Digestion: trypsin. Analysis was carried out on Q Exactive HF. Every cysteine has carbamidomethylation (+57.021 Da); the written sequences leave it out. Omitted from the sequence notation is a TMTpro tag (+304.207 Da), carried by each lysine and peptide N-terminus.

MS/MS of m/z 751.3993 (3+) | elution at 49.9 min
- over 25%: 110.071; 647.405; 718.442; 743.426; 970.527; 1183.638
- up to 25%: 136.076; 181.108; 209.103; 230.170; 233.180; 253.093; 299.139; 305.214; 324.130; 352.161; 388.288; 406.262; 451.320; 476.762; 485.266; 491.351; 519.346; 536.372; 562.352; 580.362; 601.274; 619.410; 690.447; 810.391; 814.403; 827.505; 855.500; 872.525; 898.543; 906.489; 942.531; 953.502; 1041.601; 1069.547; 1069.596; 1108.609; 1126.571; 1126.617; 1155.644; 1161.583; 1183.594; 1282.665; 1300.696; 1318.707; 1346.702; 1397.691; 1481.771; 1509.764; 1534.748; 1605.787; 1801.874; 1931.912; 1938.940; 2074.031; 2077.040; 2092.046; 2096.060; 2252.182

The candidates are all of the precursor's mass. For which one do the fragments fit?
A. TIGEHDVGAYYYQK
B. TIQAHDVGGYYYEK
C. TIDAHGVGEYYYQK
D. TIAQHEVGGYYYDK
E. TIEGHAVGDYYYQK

B.

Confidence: secure, 99%
Matched peaks:
| m/z | ion |
|---|---|
| 110.071 | immonium H |
| 136.076 | immonium Y |
| 181.108 | int(AH-CO) |
| 209.103 | int(AH) |
| 253.093 | int(HD) |
| 305.214 | cleaved tag |
| 324.130 | int(AHD) |
| 352.161 | int(HDV) |
| 406.262 | b_1 |
| 451.320 | y_1 |
| 476.762 | b_6-H2O^2+ |
| 491.351 | a_2 |
| 519.346 | b_2 |
| 562.352 | y_2-H2O |
| 580.362 | y_2 |
| 619.410 | a_3 |
| 647.405 | b_3 |
| 690.447 | a_4 |
| 718.442 | b_4 |
| 743.426 | y_3 |
| 827.505 | a_5 |
| 855.500 | b_5 |
| 906.489 | y_4 |
| 942.531 | a_6 |
| 953.502 | b_6-NH3 |
| 970.527 | b_6 |
| 1041.601 | a_7 |
| 1069.547 | y_5 |
| 1069.596 | b_7 |
| 1108.609 | b_8-H2O |
| 1126.571 | y_6 |
| 1126.617 | b_8 |
| 1155.644 | a_9 |
| 1183.594 | y_7 |
| 1183.638 | b_9 |
| 1282.665 | y_8 |
| 1318.707 | a_10 |
| 1346.702 | b_10 |
| 1397.691 | y_9 |
| 1481.771 | a_11 |
| 1509.764 | b_11 |
| 1534.748 | y_10 |
| 1605.787 | y_11 |
| 1801.874 | b_13 |
| 2252.182 | precursor |